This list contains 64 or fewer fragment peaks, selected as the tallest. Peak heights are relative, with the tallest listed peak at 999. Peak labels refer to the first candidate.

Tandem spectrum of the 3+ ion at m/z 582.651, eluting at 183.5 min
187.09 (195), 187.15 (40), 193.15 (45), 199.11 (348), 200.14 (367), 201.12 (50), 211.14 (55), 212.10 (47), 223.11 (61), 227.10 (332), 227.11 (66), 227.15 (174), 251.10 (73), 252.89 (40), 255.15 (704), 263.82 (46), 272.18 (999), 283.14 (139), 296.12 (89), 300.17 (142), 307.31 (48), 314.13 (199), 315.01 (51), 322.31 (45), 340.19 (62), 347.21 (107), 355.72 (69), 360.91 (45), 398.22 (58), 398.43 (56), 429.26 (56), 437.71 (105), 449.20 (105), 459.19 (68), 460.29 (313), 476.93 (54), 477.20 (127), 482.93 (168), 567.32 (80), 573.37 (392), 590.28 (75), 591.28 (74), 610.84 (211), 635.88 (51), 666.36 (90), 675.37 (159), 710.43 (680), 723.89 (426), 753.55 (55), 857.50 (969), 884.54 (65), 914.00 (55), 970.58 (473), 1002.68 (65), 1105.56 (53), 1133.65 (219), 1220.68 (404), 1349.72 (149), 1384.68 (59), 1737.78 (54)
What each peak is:
y3: 347.21
y4: 460.29
y5: 573.37
y6: 710.43
y6++: 355.72
y7: 857.50
y7++: 429.26
y8: 970.58
y9: 1133.65
y9++: 567.32
y10: 1220.68
y10++: 610.84
y11: 1349.72
y11++: 675.37
y12++: 723.89
y12+++: 482.93
b2: 300.17
y11-H2O++: 666.36
a2: 272.18
int. PE-CO: 199.11
int. LP: 211.14
int. SY-CO: 223.11
int. PE: 227.10
int. SY: 251.10
int. PES-H2O: 296.12
int. PES: 314.13
int. LPE: 340.19
int. IFH: 398.22
int. PESY: 477.20
int. PESYI: 590.28
Candidate peptides: {"WLPESYIFHLLTAR": "near certain, 99%"}
PTMs: none
Matched intensity: 72%
Bonds covered: 10 of 13
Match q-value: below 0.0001
Source protein: Uncharacterized protein (CT1346, Q8KCR7)
Residues: 34-47
Species: Chlorobaculum tepidum
Residues the ladder does not order: W1-L2, T12-R14

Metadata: The specimen is from Chlorobaculum tepidum TLS. Sample conditions: material: whole cell lysate; time: 40 hours post incubation. enzyme=trypsin. The data were collected using HCD fragmentation.